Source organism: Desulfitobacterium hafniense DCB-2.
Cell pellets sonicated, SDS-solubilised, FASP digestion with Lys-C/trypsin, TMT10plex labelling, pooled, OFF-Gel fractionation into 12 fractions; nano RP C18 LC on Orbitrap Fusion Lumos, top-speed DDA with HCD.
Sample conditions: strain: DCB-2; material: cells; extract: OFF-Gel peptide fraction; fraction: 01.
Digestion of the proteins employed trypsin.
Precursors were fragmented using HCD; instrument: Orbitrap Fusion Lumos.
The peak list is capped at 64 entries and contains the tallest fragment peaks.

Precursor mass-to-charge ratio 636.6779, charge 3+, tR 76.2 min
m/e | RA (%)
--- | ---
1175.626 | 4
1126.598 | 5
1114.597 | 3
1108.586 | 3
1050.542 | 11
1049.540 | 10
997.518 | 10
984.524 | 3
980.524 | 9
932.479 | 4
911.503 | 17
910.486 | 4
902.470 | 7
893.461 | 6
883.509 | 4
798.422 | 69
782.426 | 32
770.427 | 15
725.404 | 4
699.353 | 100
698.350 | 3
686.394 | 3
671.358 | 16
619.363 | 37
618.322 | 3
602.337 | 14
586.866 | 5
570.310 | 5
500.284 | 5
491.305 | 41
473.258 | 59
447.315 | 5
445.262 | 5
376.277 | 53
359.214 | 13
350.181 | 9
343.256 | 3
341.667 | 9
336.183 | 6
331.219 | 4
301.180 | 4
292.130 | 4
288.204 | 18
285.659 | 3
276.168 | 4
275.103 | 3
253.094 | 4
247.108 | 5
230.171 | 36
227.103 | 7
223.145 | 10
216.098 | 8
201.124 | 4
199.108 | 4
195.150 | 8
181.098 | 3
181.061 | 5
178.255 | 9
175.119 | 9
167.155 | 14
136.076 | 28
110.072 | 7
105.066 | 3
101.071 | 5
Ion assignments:
- 376.277: y1 +K(+229.16)
- 491.305: y2 +D
- 619.363: y3 +Q
- 782.426: y4 +Y
- 910.486: y5 +Q
- 997.518: y6 +S
- 359.214: b1 +(+229.16)-E
- 473.258: b2 +N
- 570.310: b3 +P
- 699.353: b4 +E
- 798.422: b5 +V
- 911.503: b6 +L
- 1126.598: b8 +SQ
- 602.337: y3-NH3
- 301.180: y3-H2O++
- 893.461: y5-NH3
- 980.524: b7-H2O
- 1108.586: b8-H2O
- 331.219: a1
- 445.262: a2
- 671.358: a4
- 770.427: a5
- 883.509: a6
- 199.108: internal-PE-CO
- 201.124: internal-LS
- 216.098: internal-SQ
- 227.103: internal-PE
- 292.130: internal-QY
- 101.071: Imm-Q
- 136.076: Imm-Y
- 230.171: intact tag
Interpretation: (+229.16)-ENPEVLSQYQDK(+229.16)
Confidence: 99%
Alternatives: none in contention
Modifications: a TMT 6/10/11-plex tag on the N-terminus and a TMT 6/10/11-plex tag on K12
Theoretical neutral mass: 1907.0042 Da
Precursor mass error: +4.0 ppm
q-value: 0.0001
Source protein: ATP-dependent DNA helicase (Dhaf_1514, B8FP41)